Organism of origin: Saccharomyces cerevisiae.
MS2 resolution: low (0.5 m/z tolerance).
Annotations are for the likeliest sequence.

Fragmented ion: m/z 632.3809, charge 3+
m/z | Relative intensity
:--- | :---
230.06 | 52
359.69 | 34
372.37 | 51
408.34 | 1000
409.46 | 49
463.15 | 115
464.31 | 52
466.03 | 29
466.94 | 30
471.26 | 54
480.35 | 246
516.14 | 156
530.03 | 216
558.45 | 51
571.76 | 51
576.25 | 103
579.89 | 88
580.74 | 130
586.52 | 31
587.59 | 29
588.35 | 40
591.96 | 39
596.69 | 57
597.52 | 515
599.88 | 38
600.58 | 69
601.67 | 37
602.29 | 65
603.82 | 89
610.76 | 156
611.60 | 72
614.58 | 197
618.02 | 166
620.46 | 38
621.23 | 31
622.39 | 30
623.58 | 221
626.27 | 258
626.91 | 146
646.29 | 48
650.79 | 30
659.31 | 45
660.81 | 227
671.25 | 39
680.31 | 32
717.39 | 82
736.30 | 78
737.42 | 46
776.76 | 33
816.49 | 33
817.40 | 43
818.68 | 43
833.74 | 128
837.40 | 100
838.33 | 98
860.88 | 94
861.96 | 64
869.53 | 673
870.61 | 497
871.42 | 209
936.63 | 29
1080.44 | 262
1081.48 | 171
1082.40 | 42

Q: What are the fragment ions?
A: 463.15 (y2), 576.25 (y3), 736.30 (y4), 837.40 (y5), 1080.44 (y8), 776.76 (y10²⁺), 408.34 (b3²⁺), 480.35 (b5²⁺), 530.03 (b6²⁺), 580.74 (b7²⁺), 660.81 (b8²⁺), 717.39 (b9²⁺), 597.52 (b10³⁺), 626.27 (p-H2O³⁺), 737.42 (y4 13C), 1081.48 (y8 13C)

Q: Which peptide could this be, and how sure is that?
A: [TMT6plex]-LK[TMT6plex]DGSVTC[Carbamidomethyl]IK[TMT6plex]S
Conf.: 98%

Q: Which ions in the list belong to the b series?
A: b3, b5, b6, b7, b8, b9 and b10.

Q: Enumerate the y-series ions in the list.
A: y2, y3, y4, y5, y8 and y10.